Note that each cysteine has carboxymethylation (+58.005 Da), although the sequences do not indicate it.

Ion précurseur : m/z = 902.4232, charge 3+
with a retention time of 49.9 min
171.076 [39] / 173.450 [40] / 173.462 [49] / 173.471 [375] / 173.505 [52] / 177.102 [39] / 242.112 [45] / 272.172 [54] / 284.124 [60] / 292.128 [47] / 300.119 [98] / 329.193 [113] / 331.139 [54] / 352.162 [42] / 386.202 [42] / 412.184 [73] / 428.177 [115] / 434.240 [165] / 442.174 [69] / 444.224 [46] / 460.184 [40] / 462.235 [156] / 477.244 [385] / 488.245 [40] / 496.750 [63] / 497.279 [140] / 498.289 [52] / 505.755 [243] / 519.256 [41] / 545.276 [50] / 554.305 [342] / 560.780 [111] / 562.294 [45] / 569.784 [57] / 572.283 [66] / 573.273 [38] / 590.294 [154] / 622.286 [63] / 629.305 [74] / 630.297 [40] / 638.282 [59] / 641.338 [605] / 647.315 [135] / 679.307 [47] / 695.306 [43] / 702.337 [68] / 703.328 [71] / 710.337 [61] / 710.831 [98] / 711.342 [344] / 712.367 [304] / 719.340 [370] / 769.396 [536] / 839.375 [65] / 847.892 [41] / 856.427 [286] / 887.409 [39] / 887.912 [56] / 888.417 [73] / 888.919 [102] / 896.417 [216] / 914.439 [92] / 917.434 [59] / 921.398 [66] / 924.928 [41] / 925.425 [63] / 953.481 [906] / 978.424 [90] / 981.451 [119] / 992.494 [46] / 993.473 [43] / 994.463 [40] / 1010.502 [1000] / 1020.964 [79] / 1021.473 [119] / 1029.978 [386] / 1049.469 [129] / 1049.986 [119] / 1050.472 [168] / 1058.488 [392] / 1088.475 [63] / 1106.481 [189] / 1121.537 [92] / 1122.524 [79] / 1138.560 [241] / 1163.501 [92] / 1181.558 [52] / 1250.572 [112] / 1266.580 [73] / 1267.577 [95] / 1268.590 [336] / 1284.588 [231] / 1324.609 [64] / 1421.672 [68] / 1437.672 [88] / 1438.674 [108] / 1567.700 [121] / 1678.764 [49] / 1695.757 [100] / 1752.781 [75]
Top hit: GFSGLQGPP[Oxidation]GPP[Oxidation]GSP[Oxidation]GEQGPSGASGPAGPR, 0.75; anything else, 0.25
Annotation: y12 1010.50; y11 953.48; y7 641.34; y9 769.40; y24^2 1058.49; y23^2 1029.98; y11^2 477.24; y16^2 719.34; y6 554.31; b14 1268.59; y10 856.43; y12^2 505.76; y13 1138.56; y20^2 896.42; a5 434.24; b5 462.24; b6 590.29; y5 497.28; b7 647.32; b17 1567.70; y22^2 981.45; y23-NH3^2 1021.47; internal P[Oxidation]GEQ 428.18; y3 329.19; b14-H2O 1250.57; y13-H2O^2 560.78; y16 M+1 1438.67; y20-NH3^2 M+2 888.92; b18 1695.76; internal P[Oxidation]GE 300.12; y16-NH3^2 710.83; y13-NH3 1121.54; b10 914.44; y16 1437.67; y23-H2O^2 1020.96; y25^2 1122.52; b19 1752.78; b7-H2O 629.31; y20-NH3^2 M+1 888.42; internal EQGP 412.18; b6-H2O 572.28; y19-NH3^2 839.38; y21^2 M+1 925.43; y12-H2O^2 496.75; y16-H2O^2 710.34; y13^2 569.78; y20-NH3^2 887.91; b4-H2O 331.14; y2 272.17; b13 1181.56; b3 292.13; b5-H2O 444.22; y12-H2O 992.49; internal GPS 242.11; b11-H2O 993.47; internal SGLQ 386.20; y21^2 924.93; y19^2 847.89; b11-NH3 994.46; a2 177.10; y20-H2O^2 887.41; internal P[Oxidation]G 171.08

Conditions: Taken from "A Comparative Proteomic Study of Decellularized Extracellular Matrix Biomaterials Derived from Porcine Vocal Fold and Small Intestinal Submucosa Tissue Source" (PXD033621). The sample is from Sus scrofa. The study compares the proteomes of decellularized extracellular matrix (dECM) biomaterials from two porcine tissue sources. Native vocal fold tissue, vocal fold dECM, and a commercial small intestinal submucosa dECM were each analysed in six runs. The digestion used trypsin. Measured on Orbitrap Fusion.